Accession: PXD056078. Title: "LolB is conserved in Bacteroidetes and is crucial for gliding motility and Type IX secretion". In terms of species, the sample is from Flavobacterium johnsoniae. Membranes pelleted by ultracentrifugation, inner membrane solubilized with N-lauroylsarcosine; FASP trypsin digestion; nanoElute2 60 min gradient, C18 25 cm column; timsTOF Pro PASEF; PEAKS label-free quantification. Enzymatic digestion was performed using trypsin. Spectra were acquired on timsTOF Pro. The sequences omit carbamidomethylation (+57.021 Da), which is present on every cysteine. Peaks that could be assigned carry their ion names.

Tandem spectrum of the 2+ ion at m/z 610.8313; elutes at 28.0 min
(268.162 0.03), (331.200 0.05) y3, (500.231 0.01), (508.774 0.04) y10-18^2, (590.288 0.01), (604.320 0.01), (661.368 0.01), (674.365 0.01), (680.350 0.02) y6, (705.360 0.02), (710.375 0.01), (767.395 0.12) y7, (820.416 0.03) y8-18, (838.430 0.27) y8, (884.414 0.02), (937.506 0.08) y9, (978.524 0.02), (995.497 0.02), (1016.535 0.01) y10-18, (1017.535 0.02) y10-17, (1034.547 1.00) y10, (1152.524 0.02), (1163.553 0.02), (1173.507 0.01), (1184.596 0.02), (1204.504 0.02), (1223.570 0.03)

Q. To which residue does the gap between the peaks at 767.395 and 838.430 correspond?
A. The interval measures 71.035 and matches alanine (A), residue mass 71.037.

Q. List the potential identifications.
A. SVPVASTFTPSK, 99%